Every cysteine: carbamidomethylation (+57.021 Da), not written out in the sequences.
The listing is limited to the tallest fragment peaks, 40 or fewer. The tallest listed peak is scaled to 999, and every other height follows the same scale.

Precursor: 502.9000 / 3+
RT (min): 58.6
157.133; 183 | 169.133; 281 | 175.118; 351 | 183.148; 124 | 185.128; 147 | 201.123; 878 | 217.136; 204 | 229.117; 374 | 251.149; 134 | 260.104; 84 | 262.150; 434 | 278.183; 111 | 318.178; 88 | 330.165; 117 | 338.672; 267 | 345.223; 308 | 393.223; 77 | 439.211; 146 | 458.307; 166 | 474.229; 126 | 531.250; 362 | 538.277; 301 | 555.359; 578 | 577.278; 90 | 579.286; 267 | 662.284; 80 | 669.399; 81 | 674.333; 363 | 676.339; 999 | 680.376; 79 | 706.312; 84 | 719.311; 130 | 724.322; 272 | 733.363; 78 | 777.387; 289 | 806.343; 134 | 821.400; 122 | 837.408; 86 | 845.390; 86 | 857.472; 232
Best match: HIGMVYSGMGPDSR
Certainty: 99%
Not ruled out: nothing close
Modified residues: none
Chemical formula: C63H99N19O20S2
Share of listed intensity explained: 25%
Bonds covered: 10 of 13
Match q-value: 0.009
Stretches of unproven order: H1-I2, G3-M4, P11-D12
Identified fragments: y1 at 175.118, b2 at 251.149, y2 at 262.150, b4 at 439.211, y4 at 474.229, y5 at 531.250, b5 at 538.277, y6 at 662.284, y7 at 719.311, y8 at 806.343, b8 at 845.390

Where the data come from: The sample was digested using trypsin. The experiment used Q Exactive as its mass spectrometer.